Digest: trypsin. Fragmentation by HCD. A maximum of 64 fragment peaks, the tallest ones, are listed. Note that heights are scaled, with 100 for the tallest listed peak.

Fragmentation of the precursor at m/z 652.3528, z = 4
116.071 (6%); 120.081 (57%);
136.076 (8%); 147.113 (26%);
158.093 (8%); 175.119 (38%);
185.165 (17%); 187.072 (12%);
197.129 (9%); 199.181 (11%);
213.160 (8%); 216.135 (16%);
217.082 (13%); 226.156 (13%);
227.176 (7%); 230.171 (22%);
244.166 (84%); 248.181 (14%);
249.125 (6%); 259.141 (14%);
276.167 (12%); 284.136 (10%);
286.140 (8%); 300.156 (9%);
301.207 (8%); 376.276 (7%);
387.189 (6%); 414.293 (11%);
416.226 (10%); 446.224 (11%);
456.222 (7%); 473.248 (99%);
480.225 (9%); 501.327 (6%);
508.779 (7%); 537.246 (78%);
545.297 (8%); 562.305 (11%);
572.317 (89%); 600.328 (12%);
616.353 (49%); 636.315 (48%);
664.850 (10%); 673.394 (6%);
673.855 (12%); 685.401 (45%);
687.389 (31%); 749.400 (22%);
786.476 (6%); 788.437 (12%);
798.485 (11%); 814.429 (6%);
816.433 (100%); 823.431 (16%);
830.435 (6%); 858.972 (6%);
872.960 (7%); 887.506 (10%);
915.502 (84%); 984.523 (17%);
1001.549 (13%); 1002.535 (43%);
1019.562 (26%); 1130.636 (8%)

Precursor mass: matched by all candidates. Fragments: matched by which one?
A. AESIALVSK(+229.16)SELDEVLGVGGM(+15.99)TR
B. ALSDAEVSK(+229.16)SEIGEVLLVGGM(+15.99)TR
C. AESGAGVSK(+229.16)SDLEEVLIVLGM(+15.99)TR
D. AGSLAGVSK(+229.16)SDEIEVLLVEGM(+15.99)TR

(B)
Matching b and y ions: 5 for A, 11 for B, 4 for C and 3 for D.

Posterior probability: 99%
Interpreted peaks: 175.119: y1; 276.167: y2; 480.225: y4; 537.246: y5; 636.315: y6; 749.400: y7; 387.189: b4; 1130.636: b9; 673.855: b11^2; 823.431: b14^2; 872.960: b15^2; 158.093: y1-17; 259.141: y2-17; 416.226: y4-64; 473.248: y5-64; 572.317: y6-64; 685.401: y7-64; 798.485: y8-64; 600.328: b10-18^2; 664.850: b11-18^2; 814.429: b14-18^2; 244.166: a3; 286.140: int GEV; 300.156: int AEV; 230.171: whole tag